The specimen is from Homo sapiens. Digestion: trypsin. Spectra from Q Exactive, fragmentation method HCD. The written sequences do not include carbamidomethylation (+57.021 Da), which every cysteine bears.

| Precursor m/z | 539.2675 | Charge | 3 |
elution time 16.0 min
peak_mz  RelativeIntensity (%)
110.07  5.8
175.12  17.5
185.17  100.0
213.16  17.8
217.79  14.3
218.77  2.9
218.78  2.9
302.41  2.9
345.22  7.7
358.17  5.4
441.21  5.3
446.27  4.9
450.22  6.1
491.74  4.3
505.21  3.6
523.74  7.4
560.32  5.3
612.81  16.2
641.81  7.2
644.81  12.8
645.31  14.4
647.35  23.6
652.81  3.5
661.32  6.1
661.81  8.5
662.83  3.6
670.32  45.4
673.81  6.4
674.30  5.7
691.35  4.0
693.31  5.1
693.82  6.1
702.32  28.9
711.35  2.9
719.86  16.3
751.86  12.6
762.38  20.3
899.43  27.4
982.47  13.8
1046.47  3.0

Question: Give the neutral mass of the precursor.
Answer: A neutral mass of 1614.781 Da follows from (m/z − 1.00728) × 3.

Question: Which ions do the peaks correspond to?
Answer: 110.07 (immonium H) | 175.12 (y_1) | 185.17 (a_2) | 213.16 (b_2) | 345.22 (y_3) | 358.17 (int. DK[GG]) | 446.27 (y_4) | 450.22 (y_8 2+) | 491.74 (y_9-CH4SO 2+) | 505.21 (int. DK[GG]M[Oxidation]) | 523.74 (y_9 2+) | 560.32 (y_5) | 612.81 (y_10-CH4SO 2+) | 644.81 (y_10 2+) | 645.31 (y_10 2+ isotope) | 647.35 (y_6) | 670.32 (y_11-CH4SO 2+) | 693.31 (y_11-H2O 2+) | 693.82 (y_11-H2O 2+ isotope) | 702.32 (y_11 2+) | 719.86 (y_12-CH4SO 2+) | 751.86 (y_12 2+) | 762.38 (y_7) | 899.43 (y_8) | 982.47 (y_9-CH4SO) | 1046.47 (y_9)

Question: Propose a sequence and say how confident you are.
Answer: IVDK[GG]M[Oxidation]HDSNTGIR
How sure: 0.99
Could also be: nothing close

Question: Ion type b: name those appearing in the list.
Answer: b2.

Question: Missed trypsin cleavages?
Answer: Zero.